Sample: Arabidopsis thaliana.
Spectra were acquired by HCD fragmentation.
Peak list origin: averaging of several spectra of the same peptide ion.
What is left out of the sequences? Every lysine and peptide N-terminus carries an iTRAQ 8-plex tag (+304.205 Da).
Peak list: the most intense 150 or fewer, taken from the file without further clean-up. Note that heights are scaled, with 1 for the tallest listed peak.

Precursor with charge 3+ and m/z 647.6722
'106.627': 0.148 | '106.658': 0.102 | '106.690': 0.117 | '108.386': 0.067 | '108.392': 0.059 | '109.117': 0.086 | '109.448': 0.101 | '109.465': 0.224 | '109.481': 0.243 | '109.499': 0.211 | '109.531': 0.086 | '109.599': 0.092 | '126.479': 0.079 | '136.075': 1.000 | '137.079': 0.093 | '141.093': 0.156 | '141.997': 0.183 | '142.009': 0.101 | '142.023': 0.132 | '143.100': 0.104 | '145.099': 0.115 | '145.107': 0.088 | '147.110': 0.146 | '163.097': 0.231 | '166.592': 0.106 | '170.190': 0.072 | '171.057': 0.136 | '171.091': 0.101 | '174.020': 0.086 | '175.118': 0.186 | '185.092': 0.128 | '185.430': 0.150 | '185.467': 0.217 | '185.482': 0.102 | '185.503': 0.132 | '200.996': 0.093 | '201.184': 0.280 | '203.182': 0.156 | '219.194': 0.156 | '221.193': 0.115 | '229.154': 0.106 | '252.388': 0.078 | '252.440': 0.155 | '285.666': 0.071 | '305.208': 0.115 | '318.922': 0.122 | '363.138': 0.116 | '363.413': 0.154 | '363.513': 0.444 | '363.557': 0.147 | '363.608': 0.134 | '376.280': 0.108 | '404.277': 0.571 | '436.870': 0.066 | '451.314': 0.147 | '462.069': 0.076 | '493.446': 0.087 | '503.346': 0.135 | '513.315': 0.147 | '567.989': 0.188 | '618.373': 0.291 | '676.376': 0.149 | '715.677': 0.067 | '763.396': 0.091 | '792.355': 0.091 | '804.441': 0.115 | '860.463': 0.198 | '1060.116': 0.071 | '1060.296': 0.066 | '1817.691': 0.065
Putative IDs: {"VVDEGYNPSYGARPL": 0.99}
PTMs: only the fixed ones
Explained intensity: 30%
Cleavages seen: 9 of 14
From protein: Chaperone protein ClpC1, chloroplastic (CLPC1, Q9FI56)
Position in protein: 854-868
Organism: Arabidopsis thaliana
Order not fixed by the main ion series: E4-G5, Y6-N7, G11-R13, P14-L15
What each peak is: 136.075 imm Y, 404.277 b(1), 618.373 b(3), 860.463 y(8), 676.376 y(6), 513.315 y(5), 503.346 b(2), 305.208 tag ion, 804.441 b(5), 376.280 a(1), 229.154 y(2), 137.079 imm Y iso1, 763.396 y(7)